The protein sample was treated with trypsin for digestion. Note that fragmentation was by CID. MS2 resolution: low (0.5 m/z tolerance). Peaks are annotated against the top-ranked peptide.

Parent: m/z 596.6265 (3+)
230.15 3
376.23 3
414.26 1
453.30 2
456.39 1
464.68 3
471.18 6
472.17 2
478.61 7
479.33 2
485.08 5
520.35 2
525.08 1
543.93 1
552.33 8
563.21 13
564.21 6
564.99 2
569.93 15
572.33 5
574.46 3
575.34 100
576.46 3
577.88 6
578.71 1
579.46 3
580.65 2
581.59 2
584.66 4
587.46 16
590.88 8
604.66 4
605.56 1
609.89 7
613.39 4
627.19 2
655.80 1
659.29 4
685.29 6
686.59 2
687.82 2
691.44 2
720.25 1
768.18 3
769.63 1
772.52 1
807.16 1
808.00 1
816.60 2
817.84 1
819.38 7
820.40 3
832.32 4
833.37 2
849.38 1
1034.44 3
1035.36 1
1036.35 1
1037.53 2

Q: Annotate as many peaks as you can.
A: 471.18 y5, 685.29 y7 +DV, 832.32 y8 +M[+15.9949], 485.08 y9^2 +H, 613.39 y11^2 +QQ, 563.21 b3 +[+229.1629]-FAD, 691.44 b4 +Q, 819.38 b5 +Q, 609.89 b8^2 +HM[+15.9949]D, 659.29 b9^2 +V, 472.17 y5 iso1, 564.21 b3 iso1, 820.40 b5 iso1, 833.37 y8 iso1

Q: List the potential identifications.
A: [+229.1629]-FADQQHM[+15.9949]DVGPAAR (99%)

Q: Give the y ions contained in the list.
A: y5, y7, y8, y9 and y11.

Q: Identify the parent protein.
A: Disks large-associated protein 3 (DLGAP3, O95886, Homo sapiens), residues 17 to 30 (shared; other genes: 1).

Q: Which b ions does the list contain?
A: b3, b4, b5, b8 and b9.

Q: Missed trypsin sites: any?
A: Missed cleavages: none.